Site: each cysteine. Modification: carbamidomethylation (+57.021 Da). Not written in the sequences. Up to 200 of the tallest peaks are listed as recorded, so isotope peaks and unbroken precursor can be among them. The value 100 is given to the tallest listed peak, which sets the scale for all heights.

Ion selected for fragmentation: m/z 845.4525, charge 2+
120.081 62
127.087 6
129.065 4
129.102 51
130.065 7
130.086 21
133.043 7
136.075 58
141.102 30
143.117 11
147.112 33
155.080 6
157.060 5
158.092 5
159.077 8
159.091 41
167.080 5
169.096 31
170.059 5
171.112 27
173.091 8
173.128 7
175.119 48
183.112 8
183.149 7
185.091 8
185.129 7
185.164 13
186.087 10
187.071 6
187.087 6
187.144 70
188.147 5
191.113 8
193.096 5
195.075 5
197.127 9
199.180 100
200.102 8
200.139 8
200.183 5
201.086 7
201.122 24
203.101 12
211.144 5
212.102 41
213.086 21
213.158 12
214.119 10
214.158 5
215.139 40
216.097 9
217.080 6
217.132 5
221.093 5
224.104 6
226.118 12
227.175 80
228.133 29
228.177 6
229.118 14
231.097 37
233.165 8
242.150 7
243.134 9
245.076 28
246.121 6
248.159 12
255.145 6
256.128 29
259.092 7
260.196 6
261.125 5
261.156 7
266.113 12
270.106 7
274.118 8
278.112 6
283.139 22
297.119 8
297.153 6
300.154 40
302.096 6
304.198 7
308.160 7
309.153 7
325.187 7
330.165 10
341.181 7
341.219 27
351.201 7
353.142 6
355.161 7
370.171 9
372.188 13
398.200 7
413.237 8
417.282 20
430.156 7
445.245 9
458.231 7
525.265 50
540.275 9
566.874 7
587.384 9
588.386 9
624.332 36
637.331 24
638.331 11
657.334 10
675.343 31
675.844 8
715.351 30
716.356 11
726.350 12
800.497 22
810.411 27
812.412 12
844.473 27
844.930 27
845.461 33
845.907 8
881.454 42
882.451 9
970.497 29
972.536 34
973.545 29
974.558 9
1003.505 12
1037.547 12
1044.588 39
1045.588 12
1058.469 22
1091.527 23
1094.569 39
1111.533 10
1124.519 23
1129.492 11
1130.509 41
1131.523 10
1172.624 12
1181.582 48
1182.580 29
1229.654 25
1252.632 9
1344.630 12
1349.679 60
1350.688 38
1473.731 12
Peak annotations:
199.180  a2
227.175  b2
1349.679  y13
136.075  imm(Y)
129.102  y1-H2O
525.265  y4
1181.582  y11
881.454  y7
159.091  imm(W)
1094.569  y10
1350.688  y13+i
624.332  y5
147.112  y1
675.343  y13^2
228.133  internal GVA
256.128  internal PAS
1182.580  y11+i
341.219  b3
810.411  y6
283.139  internal NPA
130.086  y1-NH3
248.159  y2
1037.547  y9
214.119  internal GGV
1252.632  y12
370.171  internal NPAS
216.097  internal ASG
882.451  y7+i
675.844  y13^2+i
325.187  internal LNP
228.177  b2+i
200.183  a2+i
Call: LLNPASGGVAWVNYTK
Confidence in the match: 99%
Could also be: none
Mods: none | Intensity explained: 37% | Bonds covered: 12 of 15 | Source protein: Tryptophan synthase beta chain-like PALP domain-containing protein (PANT1444_LOCUS11588, A0A7S0EPT2) | Species: Phaeocystis antarctica | Residues whose order the peaks leave open: G8-V9, N13-Y14

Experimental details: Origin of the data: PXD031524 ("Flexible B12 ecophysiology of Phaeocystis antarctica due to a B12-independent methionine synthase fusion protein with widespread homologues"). The sample material stems from Phaeocystis antarctica. Enzymatic digestion was performed using trypsin. Instrument of acquisition: Q Exactive.